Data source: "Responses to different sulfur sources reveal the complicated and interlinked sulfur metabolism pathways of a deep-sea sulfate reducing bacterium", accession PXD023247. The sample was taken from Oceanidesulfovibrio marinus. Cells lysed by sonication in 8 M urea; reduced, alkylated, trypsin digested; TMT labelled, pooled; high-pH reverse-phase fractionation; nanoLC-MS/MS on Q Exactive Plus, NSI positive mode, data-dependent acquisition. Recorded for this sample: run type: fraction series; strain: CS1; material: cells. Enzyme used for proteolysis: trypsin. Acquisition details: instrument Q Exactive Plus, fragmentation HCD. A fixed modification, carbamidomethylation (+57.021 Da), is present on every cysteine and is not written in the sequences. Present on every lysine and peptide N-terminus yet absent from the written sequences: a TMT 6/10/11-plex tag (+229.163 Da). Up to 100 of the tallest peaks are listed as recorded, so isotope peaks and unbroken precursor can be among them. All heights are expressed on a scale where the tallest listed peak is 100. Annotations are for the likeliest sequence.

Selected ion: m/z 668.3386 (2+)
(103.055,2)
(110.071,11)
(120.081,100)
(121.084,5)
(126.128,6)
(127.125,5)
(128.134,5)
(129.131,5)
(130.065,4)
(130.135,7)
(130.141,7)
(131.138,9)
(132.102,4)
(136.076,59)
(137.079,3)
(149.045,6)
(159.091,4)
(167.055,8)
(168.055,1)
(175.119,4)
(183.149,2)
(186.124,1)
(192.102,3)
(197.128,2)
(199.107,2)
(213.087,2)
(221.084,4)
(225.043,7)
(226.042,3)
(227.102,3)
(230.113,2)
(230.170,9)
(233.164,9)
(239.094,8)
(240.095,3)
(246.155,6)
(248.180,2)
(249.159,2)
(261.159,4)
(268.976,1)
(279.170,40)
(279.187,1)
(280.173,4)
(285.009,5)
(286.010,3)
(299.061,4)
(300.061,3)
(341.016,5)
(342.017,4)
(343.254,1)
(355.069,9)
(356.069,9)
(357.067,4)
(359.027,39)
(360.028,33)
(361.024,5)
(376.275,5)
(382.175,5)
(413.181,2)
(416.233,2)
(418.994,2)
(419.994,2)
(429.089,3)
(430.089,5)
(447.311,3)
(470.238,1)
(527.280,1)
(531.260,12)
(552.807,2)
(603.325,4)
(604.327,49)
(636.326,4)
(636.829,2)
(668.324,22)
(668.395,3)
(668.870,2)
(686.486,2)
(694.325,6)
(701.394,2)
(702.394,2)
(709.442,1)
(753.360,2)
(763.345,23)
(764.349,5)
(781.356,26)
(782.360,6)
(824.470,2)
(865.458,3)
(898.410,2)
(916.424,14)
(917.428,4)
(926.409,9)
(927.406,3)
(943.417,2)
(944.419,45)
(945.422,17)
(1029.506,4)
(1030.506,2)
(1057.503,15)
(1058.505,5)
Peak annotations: 120.081: imm. F | 121.084: imm. F 13C | 126.128: reporter ion | 127.125: reporter ion | 128.134: reporter ion | 129.131: reporter ion | 130.135: reporter ion | 130.141: reporter ion | 131.138: reporter ion | 132.102: y1 | 136.076: imm. Y | 137.079: imm. Y 13C | 230.170: tag ion | 261.159: y2-H2O | 279.170: y2 | 280.173: y2 13C | 416.233: b2 | 531.260: b3 | 694.325: b4 | 753.360: a5 | 763.345: b5-H2O | 764.349: b5-H2O 13C | 781.356: b5 | 782.360: b5 13C | 916.424: a6 | 917.428: a6 13C | 926.409: b6-H2O | 927.406: b6-H2O 13C | 944.419: b6 | 945.422: b6 13C | 1029.506: a7 | 1030.506: a7 13C | 1057.503: b7 | 1058.505: b7 13C
Top hit: GEDYSYIFL, probability 99%
Elemental formula: C61[13C]4H91N10[15N]O19
Calculated mass: 1334.6597 Da
Bonds covered: 7 of 8
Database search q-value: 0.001
Taxon: Oceanidesulfovibrio marinus
Measured neutral mass: 1334.663 Da
Cleavage: one end was not made by the enzyme
Order not shown by the fragments: G1-E2